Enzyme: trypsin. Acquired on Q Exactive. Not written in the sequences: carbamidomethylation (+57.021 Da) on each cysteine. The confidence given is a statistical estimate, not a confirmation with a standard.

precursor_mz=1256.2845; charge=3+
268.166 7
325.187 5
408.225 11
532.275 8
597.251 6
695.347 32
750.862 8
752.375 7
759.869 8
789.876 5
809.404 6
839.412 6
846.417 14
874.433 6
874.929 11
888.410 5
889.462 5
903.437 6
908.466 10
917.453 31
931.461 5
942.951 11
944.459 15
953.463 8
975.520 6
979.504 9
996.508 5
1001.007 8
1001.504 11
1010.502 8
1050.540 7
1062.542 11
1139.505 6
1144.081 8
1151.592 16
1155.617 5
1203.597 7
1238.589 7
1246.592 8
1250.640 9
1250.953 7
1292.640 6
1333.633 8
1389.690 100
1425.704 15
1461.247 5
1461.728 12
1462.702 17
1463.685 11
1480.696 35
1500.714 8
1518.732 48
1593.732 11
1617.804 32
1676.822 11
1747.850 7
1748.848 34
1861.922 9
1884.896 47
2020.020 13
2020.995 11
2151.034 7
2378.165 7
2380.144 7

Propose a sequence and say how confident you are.
1. LIDYGFHAPTMSFPVAGTLMVEPTESESKVEIDR (99%)

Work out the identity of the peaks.
532.275 -> y4 | 975.520 -> y8 | 1062.542 -> y9 | 1292.640 -> y11 | 1389.690 -> y12 | 695.347 -> y12++ | 1518.732 -> y13 | 759.869 -> y13++ | 1617.804 -> y14 | 809.404 -> y14++ | 1748.848 -> y15 | 874.929 -> y15++ | 1861.922 -> y16 | 931.461 -> y16++ | 2020.020 -> y18 | 1010.502 -> y18++ | 1144.081 -> y21++ | 1425.704 -> y26++ | 846.417 -> b7 | 917.453 -> b8 | 1246.592 -> b11 | 1333.633 -> b12 | 1480.696 -> b13 | 1676.822 -> b15 | 1747.850 -> b16 | 874.433 -> b16++ | 953.463 -> b18++ | 2378.165 -> b22 | 1500.714 -> y13-H2O | 750.862 -> y13-H2O++ | 1001.504 -> y18-H2O++ | 996.508 -> b9-H2O | 1462.702 -> b13-H2O | 944.459 -> b18-H2O++ | 1001.007 -> b19-H2O++ | 889.462 -> a8 | 268.166 -> int PVA | 325.187 -> int PVAG | 1463.685 -> b13-H2O iso1 | 2020.995 -> y18 iso1